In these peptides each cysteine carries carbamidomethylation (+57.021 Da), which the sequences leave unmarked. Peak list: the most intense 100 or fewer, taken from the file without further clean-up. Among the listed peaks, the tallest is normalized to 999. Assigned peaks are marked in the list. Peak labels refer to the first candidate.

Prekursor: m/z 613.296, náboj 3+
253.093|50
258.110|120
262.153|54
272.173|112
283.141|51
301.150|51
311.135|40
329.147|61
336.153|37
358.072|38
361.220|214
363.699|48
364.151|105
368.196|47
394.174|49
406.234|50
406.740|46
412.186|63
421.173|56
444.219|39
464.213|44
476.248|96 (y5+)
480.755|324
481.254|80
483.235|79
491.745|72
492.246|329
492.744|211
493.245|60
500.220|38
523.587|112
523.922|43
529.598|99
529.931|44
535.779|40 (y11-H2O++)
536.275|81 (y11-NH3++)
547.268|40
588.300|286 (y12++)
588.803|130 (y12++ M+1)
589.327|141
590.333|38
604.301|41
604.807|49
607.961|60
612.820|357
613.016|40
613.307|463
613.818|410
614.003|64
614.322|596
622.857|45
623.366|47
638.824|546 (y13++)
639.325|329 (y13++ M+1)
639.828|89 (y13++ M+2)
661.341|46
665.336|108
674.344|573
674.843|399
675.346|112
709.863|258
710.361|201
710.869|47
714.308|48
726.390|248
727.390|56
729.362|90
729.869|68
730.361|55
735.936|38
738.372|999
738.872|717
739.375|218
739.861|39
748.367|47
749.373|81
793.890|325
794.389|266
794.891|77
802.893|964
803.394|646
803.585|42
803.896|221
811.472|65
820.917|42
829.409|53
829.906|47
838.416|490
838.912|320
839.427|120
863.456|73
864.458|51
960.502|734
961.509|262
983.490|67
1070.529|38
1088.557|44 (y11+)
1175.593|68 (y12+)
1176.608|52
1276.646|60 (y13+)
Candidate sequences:
  [+42.0106]-MIQM[+15.9949]TSVLDVADNSGAK 0.60
  [+42.0106]-M[+15.9949]IQMTSVLDVADNSGAK 0.10
Observed mass: 1836.866 Da

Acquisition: Sampled organism(s): Myxococcus xanthus DK 1622. Experimental condition: strain: DK1622 background; material: cells. Proteins were cut into peptides with trypsin. Instrument and fragmentation method: Orbitrap Exploris 480, HCD.